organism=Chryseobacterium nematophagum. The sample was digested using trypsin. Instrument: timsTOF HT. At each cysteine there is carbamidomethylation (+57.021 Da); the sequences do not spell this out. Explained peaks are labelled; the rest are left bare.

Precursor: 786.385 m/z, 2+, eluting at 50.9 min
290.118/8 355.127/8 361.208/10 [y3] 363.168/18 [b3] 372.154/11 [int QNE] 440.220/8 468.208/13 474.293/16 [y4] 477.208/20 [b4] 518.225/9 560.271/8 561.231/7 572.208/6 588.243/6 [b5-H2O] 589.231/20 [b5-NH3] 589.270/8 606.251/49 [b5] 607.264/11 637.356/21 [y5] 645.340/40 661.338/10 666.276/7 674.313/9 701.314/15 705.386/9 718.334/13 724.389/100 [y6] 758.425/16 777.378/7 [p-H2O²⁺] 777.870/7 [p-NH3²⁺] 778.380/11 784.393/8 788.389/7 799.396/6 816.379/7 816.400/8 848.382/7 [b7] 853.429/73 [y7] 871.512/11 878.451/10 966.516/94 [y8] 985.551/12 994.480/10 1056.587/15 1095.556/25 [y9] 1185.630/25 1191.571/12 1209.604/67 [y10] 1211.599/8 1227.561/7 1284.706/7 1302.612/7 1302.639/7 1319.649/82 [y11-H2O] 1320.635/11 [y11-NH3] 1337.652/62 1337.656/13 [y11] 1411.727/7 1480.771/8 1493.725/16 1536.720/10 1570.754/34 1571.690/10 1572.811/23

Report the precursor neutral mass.
The calculation (m/z − 1.00728) × 2 returns 1570.755 Da.

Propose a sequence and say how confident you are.
SFQNELESYLDVK - 0.99